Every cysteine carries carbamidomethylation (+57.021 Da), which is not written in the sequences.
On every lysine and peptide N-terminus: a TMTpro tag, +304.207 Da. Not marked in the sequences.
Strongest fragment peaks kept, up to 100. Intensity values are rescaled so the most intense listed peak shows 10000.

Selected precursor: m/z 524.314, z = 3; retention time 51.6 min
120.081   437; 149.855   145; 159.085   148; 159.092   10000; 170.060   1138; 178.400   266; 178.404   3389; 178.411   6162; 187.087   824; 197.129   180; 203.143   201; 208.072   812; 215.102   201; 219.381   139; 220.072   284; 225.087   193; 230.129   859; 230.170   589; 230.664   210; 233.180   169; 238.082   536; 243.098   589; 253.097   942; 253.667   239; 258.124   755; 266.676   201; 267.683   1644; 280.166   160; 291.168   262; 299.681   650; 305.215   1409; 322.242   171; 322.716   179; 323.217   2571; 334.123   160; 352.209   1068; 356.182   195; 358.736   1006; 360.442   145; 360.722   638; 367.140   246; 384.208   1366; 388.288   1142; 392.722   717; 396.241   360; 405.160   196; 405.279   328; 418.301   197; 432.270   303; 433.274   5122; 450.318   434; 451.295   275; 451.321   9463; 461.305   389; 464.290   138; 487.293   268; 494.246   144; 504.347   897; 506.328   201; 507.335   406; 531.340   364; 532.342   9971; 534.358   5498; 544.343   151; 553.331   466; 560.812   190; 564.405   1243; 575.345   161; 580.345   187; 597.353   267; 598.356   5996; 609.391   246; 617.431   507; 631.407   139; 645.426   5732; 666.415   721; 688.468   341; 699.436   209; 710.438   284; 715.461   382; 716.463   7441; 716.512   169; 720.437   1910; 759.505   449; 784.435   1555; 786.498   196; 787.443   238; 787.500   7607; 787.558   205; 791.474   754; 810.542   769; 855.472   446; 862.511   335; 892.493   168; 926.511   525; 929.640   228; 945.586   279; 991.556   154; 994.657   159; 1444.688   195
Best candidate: QVLAAWM(+15.99)K - high
Mods: oxidation on M7; Protein's organism: Homo sapiens
Fragment assignments: y1 at 451.321; y2 at 598.356; y2²⁺ at 299.681; y3 at 784.435; y3²⁺ at 392.722; y4 at 855.472; y5 at 926.511; b1 at 433.274; b2 at 532.342; b3 at 645.426; b4 at 716.463; b5 at 787.500; y2-CH4SO at 534.358; y2-H2O at 580.345; y2-CH4SO²⁺ at 267.683; y2-NH3²⁺ at 291.168; y3-CH4SO at 720.437; y3-CH4SO²⁺ at 360.722; y3-NH3²⁺ at 384.208; y4-CH4SO at 791.474; y5-CH4SO at 862.511; b4-NH3 at 699.436; a1 at 405.279; a2 at 504.347; a3 at 617.431; a4 at 688.468; a5 at 759.505; int AW-CO at 230.129; int AW at 258.124; int WM(+15.99) at 334.123; int AWM(+15.99) at 405.160; immonium W at 159.092; tag ion at 305.215

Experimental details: Taxonomy: Homo sapiens. Sample details: strain: HCT116; material: cell lysate; extract: soluble fraction after 48-58 °C heat gradient; multiplexed treatments: water control, O-acetyl-ADP-ribose, ADP-ribose, nicotinamide, NAD, AMP (1 mM each). The digest was prepared with trypsin. Acquisition details: instrument Orbitrap Fusion Lumos, fragmentation HCD.